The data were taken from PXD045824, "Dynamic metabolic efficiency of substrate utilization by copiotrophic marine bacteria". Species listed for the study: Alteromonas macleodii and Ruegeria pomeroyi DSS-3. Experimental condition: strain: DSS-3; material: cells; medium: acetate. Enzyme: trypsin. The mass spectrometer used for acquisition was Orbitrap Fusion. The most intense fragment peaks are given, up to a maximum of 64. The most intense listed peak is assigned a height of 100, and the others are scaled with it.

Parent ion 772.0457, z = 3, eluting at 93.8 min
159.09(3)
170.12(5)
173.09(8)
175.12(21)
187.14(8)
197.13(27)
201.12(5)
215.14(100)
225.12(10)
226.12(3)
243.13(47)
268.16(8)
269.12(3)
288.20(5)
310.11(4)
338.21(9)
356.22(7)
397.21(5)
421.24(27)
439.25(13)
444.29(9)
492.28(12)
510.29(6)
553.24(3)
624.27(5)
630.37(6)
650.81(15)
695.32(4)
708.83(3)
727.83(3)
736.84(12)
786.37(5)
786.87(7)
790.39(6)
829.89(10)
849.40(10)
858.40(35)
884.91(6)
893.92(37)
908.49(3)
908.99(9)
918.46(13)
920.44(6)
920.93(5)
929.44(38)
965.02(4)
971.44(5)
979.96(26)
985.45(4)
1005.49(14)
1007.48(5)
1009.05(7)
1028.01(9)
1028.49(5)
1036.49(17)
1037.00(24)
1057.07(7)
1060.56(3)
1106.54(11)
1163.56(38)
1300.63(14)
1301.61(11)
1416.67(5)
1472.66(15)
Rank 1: EILTAAGSVGDHGTSGAC(+57.02)WGVIR [99%]
Mods: carbamidomethylation on C18
Elemental formula: C98H156N30O33S
Precursor error: -0.8 ppm
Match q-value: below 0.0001
Precursor neutral mass: 2313.115 Da
Assignments: 159.09 -> imm(W); 173.09 -> internal TA; 175.12 -> y(1); 215.14 -> a(2); 225.12 -> b(2)-H2O; 243.13 -> b(2); 288.20 -> y(2); 310.11 -> internal GDH; 338.21 -> b(3)-H2O; 356.22 -> b(3); 439.25 -> b(4)-H2O; 444.29 -> y(4); 510.29 -> b(5)-H2O; 630.37 -> y(5); 650.81 -> y(12)++; 727.83 -> y(14)-H2O++; 736.84 -> y(14)++; 786.37 -> y(15)++; 786.87 -> y(15)++ isotope; 790.39 -> y(6); 829.89 -> y(16)++; 849.40 -> y(17)-H2O++; 858.40 -> y(17)++; 884.91 -> y(18)-H2O++; 893.92 -> y(18)++; 918.46 -> y(8); 920.93 -> y(19)-NH3++; 929.44 -> y(19)++; 971.44 -> y(20)-NH3++; 979.96 -> y(20)++; 1005.49 -> y(9); 1036.49 -> y(21)++; 1106.54 -> y(10); 1163.56 -> y(11); 1300.63 -> y(12); 1472.66 -> y(14)